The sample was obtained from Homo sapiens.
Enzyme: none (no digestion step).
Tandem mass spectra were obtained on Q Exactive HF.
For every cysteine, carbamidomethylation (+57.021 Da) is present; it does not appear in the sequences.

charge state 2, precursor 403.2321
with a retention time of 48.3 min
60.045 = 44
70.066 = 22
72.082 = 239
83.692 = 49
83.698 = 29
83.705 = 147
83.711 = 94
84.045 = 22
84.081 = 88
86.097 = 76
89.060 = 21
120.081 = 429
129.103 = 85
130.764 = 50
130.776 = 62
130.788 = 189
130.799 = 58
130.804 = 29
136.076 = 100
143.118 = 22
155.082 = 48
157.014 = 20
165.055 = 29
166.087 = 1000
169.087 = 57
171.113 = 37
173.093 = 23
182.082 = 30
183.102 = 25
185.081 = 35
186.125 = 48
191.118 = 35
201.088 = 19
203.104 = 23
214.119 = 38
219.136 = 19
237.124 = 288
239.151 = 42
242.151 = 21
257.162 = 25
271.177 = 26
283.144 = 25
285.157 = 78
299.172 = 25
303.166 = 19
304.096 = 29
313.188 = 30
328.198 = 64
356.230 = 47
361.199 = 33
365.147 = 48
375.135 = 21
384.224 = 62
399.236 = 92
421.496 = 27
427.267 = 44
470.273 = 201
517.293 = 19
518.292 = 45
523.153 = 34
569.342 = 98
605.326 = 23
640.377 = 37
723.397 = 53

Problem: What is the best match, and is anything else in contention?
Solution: GKAAAAVAF (very strong, 99%)

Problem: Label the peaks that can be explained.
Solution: {"imm V": 72.082, "imm K-17": 84.081, "imm F": 120.081, "internal AV-28": 143.118, "y1": 166.087, "internal AV": 171.113, "b2": 186.125, "b5-18(2+)": 191.118, "internal AAA": 214.119, "y2": 237.124, "b3-18": 239.151, "internal AAV": 242.151, "b3": 257.162, "internal KAA": 271.177, "internal AAAA": 285.157, "internal AAAV": 313.188, "b4": 328.198, "b5": 399.236, "b6": 470.273, "b7": 569.342, "b8": 640.377}

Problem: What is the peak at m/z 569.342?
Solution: The signal at m/z 569.342 is annotated b7: the first 7 residues (GKAAAAV), charge 1+.

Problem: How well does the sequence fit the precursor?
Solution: The theoretical m/z is 403.2320, which gives an error of +0.3 ppm.

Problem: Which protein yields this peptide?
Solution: Phospholipid phosphatase 5 (PLPP5, Q8NEB5), residues 2 to 10.